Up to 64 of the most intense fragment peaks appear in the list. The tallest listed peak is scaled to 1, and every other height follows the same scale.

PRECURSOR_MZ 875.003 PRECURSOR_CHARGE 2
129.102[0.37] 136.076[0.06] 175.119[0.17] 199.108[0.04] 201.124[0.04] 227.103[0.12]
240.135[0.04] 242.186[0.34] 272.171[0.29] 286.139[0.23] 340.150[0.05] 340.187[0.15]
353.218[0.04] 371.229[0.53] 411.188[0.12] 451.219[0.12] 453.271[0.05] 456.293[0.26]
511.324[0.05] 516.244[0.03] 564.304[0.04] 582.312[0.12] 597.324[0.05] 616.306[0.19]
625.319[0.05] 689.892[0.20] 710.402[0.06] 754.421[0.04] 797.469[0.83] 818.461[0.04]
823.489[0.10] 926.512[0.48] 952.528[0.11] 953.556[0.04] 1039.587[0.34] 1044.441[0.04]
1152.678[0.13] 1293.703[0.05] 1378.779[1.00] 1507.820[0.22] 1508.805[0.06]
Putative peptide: LKEPELLEPLMPAIR
Confidence in the match: 99%
Molecular formula: C80H137N19O22S; Matched intensity: 75%; Bond coverage: 9 of 14; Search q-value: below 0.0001; Organism: Nezara viridula; Order taken from the database: P4-E5, P9-M11, P12-I14
Ions assigned:
129.102[0.37][unknown] 136.076[0.06][unknown] 175.119[0.17][y1] 199.108[0.04][internal-EP-CO] 201.124[0.04][unknown] 227.103[0.12][internal-EP]
240.135[0.04][unknown] 242.186[0.34][b2] 272.171[0.29][unknown] 286.139[0.23][unknown] 340.150[0.05][unknown] 340.187[0.15][internal-PEL]
353.218[0.04][b3-H2O] 371.229[0.53][b3] 411.188[0.12][unknown] 451.219[0.12][unknown] 453.271[0.05][internal-PELL] 456.293[0.26][y4]
511.324[0.05][unknown] 516.244[0.03][unknown] 564.304[0.04][unknown] 582.312[0.12][internal-PELLE] 597.324[0.05][b5] 616.306[0.19][unknown]
625.319[0.05][unknown] 689.892[0.20][y12^2] 710.402[0.06][b6] 754.421[0.04][y13^2] 797.469[0.83][y7] 818.461[0.04][y14^2]
823.489[0.10][b7] 926.512[0.48][y8] 952.528[0.11][b8] 953.556[0.04][unknown] 1039.587[0.34][y9] 1044.441[0.04][unknown]
1152.678[0.13][y10] 1293.703[0.05][b11] 1378.779[1.00][y12] 1507.820[0.22][y13] 1508.805[0.06][unknown]

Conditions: The sample was prepared from Nezara viridula. Experimental condition: material: salivary glands; sex and stage: mature female; extract: soluble protein extract, trypsin digest. The enzyme used for digestion was trypsin. Spectrometer: Q Exactive Plus.